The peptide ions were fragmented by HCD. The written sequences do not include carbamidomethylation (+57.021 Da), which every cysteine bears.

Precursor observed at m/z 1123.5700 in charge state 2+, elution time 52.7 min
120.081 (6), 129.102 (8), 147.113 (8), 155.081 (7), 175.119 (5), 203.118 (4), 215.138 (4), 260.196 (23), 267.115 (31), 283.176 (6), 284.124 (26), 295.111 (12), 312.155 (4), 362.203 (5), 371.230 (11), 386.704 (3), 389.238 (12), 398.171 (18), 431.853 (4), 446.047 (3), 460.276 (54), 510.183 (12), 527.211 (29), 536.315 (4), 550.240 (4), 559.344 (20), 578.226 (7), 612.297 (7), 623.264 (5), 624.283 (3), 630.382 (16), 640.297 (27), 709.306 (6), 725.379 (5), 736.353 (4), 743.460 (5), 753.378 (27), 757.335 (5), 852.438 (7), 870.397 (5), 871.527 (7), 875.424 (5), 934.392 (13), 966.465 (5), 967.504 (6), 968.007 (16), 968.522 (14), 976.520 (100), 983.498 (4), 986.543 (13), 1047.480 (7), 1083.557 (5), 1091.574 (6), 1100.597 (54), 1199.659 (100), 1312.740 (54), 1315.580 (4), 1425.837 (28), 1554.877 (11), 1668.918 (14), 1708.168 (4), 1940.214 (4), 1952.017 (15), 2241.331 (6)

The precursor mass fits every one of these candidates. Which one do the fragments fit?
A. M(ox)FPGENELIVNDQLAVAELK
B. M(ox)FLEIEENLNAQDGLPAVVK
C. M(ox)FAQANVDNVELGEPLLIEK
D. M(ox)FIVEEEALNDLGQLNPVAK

A; M(ox)FPGENELIVNDQLAVAELK.

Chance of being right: 0.99
Assigned peaks: 976.520 [y18^2+], 1199.659 [y11], 1312.740 [y12], 1100.597 [y10], 460.276 [y4], 267.115 [a2], 527.211 [int(PGENE)], 1425.837 [y13], 640.297 [int(PGENEL)], 284.124 [int(PGE)], 260.196 [y2], 559.344 [y5], 630.382 [y6], 968.007 [y18-NH3^2+], 1952.017 [y18], 1668.918 [y15], 986.543 [y9], 934.392 [b8], 389.238 [y3], 295.111 [b2], 371.230 [y3-H2O], 1554.877 [y14], 147.113 [y1], 129.102 [y1-H2O], 578.226 [b5], 1047.480 [b9], 871.527 [y8], 155.081 [int(PG)], 967.504 [y18-H2O^2+], 1091.574 [prec-CH4SO^2+], 120.081 [imm(F)], 870.397 [b8-CH4SO], 1083.557 [y10-NH3], 743.460 [y7]